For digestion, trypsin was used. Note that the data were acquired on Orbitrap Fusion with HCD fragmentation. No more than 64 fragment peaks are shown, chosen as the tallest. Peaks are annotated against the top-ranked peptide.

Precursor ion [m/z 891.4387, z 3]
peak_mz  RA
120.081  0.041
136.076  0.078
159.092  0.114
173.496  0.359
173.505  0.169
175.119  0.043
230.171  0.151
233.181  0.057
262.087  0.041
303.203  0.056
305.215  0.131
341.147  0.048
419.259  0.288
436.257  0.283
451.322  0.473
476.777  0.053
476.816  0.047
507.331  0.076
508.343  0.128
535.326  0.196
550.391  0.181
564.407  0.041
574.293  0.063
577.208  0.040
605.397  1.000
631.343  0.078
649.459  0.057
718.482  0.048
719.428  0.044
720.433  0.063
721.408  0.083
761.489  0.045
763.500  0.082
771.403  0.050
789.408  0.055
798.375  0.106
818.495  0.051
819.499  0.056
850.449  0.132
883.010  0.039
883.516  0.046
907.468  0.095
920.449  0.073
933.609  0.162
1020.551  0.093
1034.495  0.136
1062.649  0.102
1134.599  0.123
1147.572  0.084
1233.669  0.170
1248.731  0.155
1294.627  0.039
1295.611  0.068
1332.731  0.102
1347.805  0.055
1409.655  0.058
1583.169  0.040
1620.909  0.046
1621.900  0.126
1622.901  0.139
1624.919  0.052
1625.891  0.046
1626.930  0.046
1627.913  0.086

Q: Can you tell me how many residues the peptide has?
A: It has 18 residues.

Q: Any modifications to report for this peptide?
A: Yes, it has a TMTpro tag on the N-terminus, oxidation on M9, carbamidomethylation on C13 and a TMTpro tag on K18.

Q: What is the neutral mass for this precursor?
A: 2671.294 Da, found by subtracting 1.00728 from the m/z and multiplying the difference by 3.

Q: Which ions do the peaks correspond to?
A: 605.397 [y3], 451.322 [y1], 419.259 [b1], 1034.495 [b7], 305.215 [intact tag], 508.343 [y2], 159.092 [immonium W], 1147.572 [b8], 631.343 [b3], 920.449 [b6], 303.203 [y3++], 789.408 [b5], 771.403 [b5-H2O], 718.482 [y4], 577.208 [internal-M[+15.9949]NWE]

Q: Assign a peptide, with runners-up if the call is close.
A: [+304.2071]-NPDGTMNLM[+15.9949]NWEC[+57.0215]AIPGK[+304.2071] 99%

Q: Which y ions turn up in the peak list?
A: y1, y2, y3 and y4.

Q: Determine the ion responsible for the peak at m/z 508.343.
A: mz=508.343; ion=y2; description=the last 2 residues (GK), charge 1+

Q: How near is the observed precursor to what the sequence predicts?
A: Calculation gives m/z 891.4424, hence an error of -4.1 ppm.